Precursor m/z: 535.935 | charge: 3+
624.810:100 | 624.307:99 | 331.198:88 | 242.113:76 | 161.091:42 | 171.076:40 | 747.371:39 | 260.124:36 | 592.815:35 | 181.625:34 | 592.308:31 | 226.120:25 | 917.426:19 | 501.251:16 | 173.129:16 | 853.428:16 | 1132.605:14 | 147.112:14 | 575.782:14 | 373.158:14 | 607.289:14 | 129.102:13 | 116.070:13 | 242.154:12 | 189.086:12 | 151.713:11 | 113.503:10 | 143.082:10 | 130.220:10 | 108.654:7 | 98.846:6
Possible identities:
1. TSAVPQM[+15.9949]KPGFDPSK (99%)
Mods: oxidation on M7
Matched intensity: 77%
Bonds covered: 7 of 14
Measured neutral mass: 1604.783 Da
Cleavage: one end was not made by the enzyme
Residues whose order the peaks leave open: T1-S2, Q6-K8, P9-D12, P13-S14
Annotation:
129.102: y1-H2O
147.112: y1
161.091: a2
171.076: b2-H2O
189.086: b2
226.120: internal PQ
242.113: b3-H2O
260.124: b3
331.198: y3
501.251: internal PQM[+15.9949]K
575.782: y10(2+)
592.308: y11-CH4SO(2+)
592.815: y11-CH4SO(2+) iso1
624.307: y11(2+)
624.810: y11(2+) iso1
747.371: y7

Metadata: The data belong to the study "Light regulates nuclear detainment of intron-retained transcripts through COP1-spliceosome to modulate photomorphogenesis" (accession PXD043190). The specimen is from Arabidopsis thaliana. Recorded for this sample: genotype: DCS2 overexpression (YFP tag); treatment: immunoprecipitation bait DCS2 (YFP tag). The peptides result from digestion with trypsin. Instrument: Orbitrap Fusion, HCD.